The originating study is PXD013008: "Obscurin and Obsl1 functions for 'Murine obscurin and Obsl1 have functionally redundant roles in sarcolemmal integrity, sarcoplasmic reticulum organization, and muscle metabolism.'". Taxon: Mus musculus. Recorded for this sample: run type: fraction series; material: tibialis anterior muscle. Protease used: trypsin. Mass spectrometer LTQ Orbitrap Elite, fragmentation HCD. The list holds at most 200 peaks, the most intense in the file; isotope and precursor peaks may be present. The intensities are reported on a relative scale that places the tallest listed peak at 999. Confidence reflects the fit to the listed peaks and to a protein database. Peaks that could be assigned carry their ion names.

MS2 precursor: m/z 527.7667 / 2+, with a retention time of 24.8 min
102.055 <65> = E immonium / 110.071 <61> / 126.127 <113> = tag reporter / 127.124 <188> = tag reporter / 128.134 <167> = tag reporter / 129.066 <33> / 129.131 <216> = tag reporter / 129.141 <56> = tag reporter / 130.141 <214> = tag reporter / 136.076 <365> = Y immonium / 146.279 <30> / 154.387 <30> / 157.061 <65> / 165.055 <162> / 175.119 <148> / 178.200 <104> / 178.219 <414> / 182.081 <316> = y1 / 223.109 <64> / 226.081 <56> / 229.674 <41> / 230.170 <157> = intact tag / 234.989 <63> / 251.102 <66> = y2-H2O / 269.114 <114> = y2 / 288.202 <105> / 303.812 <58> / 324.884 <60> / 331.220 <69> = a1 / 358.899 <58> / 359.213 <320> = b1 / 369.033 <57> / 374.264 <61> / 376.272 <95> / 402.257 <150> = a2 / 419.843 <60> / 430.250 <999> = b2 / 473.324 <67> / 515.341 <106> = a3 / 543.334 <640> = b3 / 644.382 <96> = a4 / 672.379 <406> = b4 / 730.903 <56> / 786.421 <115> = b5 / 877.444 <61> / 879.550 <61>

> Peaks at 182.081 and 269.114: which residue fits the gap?
The gap is 87.033, which matches serine (S), residue mass 87.032.

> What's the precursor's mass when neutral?
1053.519 Da [(m/z − 1.00728) × 2].

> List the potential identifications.
[TMT6plex]-EAIENSY
Confidence in the match: 99%